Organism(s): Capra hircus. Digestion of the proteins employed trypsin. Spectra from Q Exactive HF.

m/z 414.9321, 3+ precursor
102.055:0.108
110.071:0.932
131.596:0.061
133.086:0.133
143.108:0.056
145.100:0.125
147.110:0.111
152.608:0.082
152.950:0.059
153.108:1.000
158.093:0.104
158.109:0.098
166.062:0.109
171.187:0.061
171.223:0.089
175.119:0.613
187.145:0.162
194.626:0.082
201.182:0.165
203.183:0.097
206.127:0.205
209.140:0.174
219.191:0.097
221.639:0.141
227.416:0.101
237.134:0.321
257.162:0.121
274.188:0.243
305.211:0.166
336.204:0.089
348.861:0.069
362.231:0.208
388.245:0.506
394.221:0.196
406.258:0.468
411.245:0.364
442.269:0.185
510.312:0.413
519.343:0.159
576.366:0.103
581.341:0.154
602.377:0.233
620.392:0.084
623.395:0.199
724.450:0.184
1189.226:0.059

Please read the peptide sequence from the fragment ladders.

Precursor m/z = 414.9321, charge = 3+, neutral mass = 1241.774 Da.

y series, read from the C-terminus, beginning at water plus a proton (19.018):
y1 175.119: +156.101 = R
y2 274.188: +99.069 = V
y3 411.245: +137.057 = H
y4 510.312: +99.067 = V
y5 623.395: +113.083 = L/I
y6 724.450: +101.055 = T
Mass difference, last y ion to MH+: 518.33 = a gap that could be L/I + T, after taking off the terminal +304.21

b fragments, read from the N-terminus, starting with one proton (1.007):
b1 406.258: +405.251 = T with the terminal +304.21
b2 519.343: +113.085 = L/I
b3 620.392: +101.049 = T

Peptide match [iTRAQ8plex]-TLTLVHVR; calc. mass 1241.776 Da. The masses do not tell L from I, so that choice is not read from the ladders.

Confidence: 0.99
Peak annotations:
ion	m/z
y1	175.119
y2	274.188
y3	411.245
y3(2+)	206.127
y4	510.312
y5	623.395
y6	724.450
b1	406.258
b2	519.343
b3	620.392
y1-NH3	158.093
y2-NH3	257.162
y3-NH3	394.221
b3-H2O	602.377
int VH-CO	209.140
int VH	237.134
int VHV	336.204
Imm-H	110.071
cleaved tag	305.211